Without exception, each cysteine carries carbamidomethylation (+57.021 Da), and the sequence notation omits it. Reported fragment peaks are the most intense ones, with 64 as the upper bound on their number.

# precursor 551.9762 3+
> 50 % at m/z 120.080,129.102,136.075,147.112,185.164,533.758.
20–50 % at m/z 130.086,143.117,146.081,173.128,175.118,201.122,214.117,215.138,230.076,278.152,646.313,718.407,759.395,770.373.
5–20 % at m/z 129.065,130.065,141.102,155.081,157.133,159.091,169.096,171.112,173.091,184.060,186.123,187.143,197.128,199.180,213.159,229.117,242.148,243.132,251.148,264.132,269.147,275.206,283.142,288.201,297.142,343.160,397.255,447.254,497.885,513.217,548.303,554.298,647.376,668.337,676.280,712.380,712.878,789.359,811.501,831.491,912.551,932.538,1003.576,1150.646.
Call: VIQYFATIAVTGDKK
P(correct): 0.99
Modifications: none | Calculated mass: 1652.9138 Da | Intensity explained: 42% | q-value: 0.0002 | Neutral mass: 1652.907 Da | Stretches of unproven order: V1-I2, Q3-Y4, G12-D13
Fragment annotation: y1-H2O+ at 129.102, Imm-F at 120.080, y1+ at 147.112, a2+ at 185.164, Imm-Y at 136.075, y1-NH3+ at 130.086, y7+ at 718.407, y5+ at 548.303, b2+ at 213.159, y2+ at 275.206, y10+ at 1003.576, y9+ at 932.538, y6+ at 647.376, y8+ at 831.491, y4+ at 447.254, y13-NH3++ at 712.878, y11+ at 1150.646, y13-H2O++ at 712.380

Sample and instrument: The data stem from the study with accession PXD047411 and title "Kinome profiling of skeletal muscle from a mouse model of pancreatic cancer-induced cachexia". The sample is from Mus musculus. Cleaved with trypsin. Instrument: Q Exactive HF, HCD.